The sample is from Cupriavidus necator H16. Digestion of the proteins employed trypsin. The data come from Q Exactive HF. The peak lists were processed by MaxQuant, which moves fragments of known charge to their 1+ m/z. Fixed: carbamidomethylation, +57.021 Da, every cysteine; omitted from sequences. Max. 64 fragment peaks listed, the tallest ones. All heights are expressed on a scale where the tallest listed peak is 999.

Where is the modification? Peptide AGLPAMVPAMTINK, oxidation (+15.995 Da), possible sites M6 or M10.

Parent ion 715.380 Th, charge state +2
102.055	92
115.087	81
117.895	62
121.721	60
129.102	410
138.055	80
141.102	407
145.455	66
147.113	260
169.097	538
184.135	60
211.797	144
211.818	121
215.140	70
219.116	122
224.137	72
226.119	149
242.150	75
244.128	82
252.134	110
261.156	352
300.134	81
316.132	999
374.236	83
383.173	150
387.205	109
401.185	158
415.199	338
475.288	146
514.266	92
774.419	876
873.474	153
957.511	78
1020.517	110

The modification lies on M6, hence AGLPAM[Oxidation]VPAMTINK. The ion evidence from y7 at 774.419 and y8 at 873.474 matches a modified M6 and not a modification on M10.

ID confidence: 0.99
Assigned peaks: {"129.102": "y1-H2O", "147.113": "y1", "224.137": "b3-H2O", "242.150": "b3", "244.128": "y2-NH3", "261.156": "y2", "316.132": "internal PAM[Oxidation]", "374.236": "y3", "401.185": "internal PAMT", "415.199": "internal PAM[Oxidation]V", "475.288": "y4", "514.266": "internal PAMTI", "774.419": "y7", "873.474": "y8", "1020.517": "y9"}